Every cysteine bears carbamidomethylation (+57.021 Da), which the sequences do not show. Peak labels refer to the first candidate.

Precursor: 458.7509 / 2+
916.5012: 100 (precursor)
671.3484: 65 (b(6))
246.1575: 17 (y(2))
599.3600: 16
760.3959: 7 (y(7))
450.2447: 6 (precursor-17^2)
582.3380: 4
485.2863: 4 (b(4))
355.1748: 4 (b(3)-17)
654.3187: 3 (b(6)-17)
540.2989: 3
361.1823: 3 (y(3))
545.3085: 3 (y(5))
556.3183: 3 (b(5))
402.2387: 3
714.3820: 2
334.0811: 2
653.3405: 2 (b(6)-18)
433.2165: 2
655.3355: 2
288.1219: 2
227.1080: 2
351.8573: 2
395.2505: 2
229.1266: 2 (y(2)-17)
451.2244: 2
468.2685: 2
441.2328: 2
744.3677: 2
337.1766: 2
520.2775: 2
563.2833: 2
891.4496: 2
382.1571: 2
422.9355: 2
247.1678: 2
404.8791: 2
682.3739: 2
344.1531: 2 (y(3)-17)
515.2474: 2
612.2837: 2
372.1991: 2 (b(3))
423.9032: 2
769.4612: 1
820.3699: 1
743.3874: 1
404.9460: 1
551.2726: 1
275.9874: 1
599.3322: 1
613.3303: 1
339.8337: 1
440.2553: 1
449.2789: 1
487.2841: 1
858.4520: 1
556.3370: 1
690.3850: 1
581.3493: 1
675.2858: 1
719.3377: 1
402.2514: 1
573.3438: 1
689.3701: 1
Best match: RSQIADAR [99%]
Modified residues: none; Calculated monoisotopic mass: 915.4886 Da; Intensity explained: 70%; Bond coverage: 5 of 7; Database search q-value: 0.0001; Protein match: 3-mercaptopyruvate sulfurtransferase (BruAb1_1060, Q57D76); Position in protein: 169-176

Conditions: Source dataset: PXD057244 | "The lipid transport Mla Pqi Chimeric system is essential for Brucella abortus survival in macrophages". The sample was taken from Brucella abortus. Cells lysed with DDM buffer and sonicated; avidin blocking; MpcA-StrepTag affinity purification on MagStrep XT beads; FASP tryptic digestion; LC-MS/MS on a timsTOF Pro. Experimental condition: material: cell lysate; extract: Strep-tag affinity pull-down of MpcA (MagStrep XT beads). Proteins were digested with trypsin. Instrument: timsTOF Pro.